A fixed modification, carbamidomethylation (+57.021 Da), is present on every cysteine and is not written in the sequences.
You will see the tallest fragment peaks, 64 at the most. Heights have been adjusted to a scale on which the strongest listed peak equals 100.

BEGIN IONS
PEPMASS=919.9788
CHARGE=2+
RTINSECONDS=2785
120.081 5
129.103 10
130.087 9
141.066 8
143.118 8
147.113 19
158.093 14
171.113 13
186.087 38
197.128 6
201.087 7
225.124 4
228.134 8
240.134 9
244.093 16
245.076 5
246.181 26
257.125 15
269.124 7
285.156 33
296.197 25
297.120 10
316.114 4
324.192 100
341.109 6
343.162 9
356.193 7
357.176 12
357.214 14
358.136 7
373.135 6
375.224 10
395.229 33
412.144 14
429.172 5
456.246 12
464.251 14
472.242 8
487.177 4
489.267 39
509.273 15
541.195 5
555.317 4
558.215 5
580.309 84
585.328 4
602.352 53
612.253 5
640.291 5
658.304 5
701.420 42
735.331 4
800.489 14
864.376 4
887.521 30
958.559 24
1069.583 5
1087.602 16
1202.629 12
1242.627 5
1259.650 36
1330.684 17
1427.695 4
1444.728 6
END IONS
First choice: (-17.03)-QIVANAGDEASVVLNEVK
Posterior probability: 99%
Mods: cyclisation to pyroglutamate on the N-terminus | Theoretical neutral mass: 1837.9422 Da | Error: +0.5 ppm | Bonds covered: 16 of 17 | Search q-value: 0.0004
Assignments: b3 (324.192), b6 (580.309), y5 (602.352), y6 (701.420), y4 (489.267), internal AN (186.087), y12 (1259.650), internal VAN (285.156), b4 (395.229), y8 (887.521), y2 (246.181), a3 (296.197), y9 (958.559), y1 (147.113), y13 (1330.684), internal NE (244.093), y10 (1087.602), internal ANA (257.125), b5 (509.273), y7 (800.489), y3-H2O (357.214), internal AN-CO (158.093), internal VA (171.113), internal LNE (357.176), internal VLNE (456.246), y11 (1202.629), y3 (375.224), y1-H2O (129.103), y1-NH3 (130.087), internal NEV (343.162), internal VA-CO (143.118), y4-NH3 (472.242), internal LN (228.134), internal EA (201.087), internal VANA (356.193), internal NAGD (358.136), internal AGDE (373.135), y14 (1444.728), a2 (197.128), internal DE (245.076), y10-H2O (1069.583), y12-NH3 (1242.627), y5-NH3 (585.328), internal DEA (316.114), y14-NH3 (1427.695), b9-NH3 (864.376), b2 (225.124), b8-NH3 (735.331)

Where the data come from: The sample was sourced from Methylomonas sp. Conditions of this sample: strain: DH-1; material: cells; medium: nitrate mineral salts medium with 20% methane. The protease used was trypsin. Mass spectrometer: Q Exactive Plus. Fragmentation method: HCD.